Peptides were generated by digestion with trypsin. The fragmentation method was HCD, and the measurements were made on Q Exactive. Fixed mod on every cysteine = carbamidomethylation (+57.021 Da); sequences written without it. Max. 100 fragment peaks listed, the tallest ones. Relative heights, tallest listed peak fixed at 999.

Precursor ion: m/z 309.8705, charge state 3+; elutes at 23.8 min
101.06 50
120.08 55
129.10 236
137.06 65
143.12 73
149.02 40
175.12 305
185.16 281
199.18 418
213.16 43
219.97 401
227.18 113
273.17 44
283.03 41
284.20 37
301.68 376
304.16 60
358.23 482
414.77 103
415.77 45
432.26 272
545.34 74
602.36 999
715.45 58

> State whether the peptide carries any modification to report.
The answer is no.

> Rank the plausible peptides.
VLLGLKER
Est. probability: 0.99

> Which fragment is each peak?
175.12 y1, 304.16 y2, 432.26 y3, 545.34 y4, 273.17 y4++, 602.36 y5, 301.68 y5++, 715.45 y6, 358.23 y6++, 414.77 y7++, 213.16 b2, 185.16 a2, 199.18 internal LL-CO, 227.18 internal LL, 284.20 internal LLG

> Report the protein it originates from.
Aspartyl/asparaginyl beta-hydroxylase (ASPH, Q12797), residues 105 to 112.

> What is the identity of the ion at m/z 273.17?
The peak at m/z 273.17 comes from y4++, that is, the last 4 residues (LKER), charge 2+.

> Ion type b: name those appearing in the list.
b2.

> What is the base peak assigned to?
The ion at m/z 602.36 is y5, corresponding to the last 5 residues (GLKER), charge 1+.